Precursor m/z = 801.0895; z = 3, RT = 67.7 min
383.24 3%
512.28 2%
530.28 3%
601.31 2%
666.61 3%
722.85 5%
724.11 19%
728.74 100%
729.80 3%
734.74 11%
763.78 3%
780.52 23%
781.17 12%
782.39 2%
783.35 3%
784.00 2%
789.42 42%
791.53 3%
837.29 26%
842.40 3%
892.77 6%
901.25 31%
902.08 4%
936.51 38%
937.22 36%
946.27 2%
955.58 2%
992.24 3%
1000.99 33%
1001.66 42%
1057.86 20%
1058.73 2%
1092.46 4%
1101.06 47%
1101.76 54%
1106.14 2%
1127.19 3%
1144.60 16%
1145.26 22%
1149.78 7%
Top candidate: ISSLEAQLLDAQELANEETKAK [almost certain, 99%]
Mods: none
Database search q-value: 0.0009
Source protein: Myosin heavy chain, non-muscle (CGI_10008717, K1QXX7)
Residues: 1074-1095
Taxon: Magallana gigas
Neutral mass: 2400.247 Da
Assignments:
383.24: b4-H2O
512.28: b5-H2O
530.28: b5
601.31: b6
666.61: y12++
724.11: y13++
734.74: y20+++
780.52: y14++
837.29: y15++
842.40: b8
901.25: y16++
936.51: y17++
955.58: b9
1000.99: y18++
1057.86: y19++
1101.06: y20++
1144.60: y21++

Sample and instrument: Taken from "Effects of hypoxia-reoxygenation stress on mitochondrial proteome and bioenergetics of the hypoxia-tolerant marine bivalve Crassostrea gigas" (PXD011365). The sample is from Magallana gigas. Sample conditions: material: gill mitochondria. The protein sample was treated with trypsin for digestion. How were the ions fragmented? By CID. MS2 resolution: low (0.5 m/z tolerance).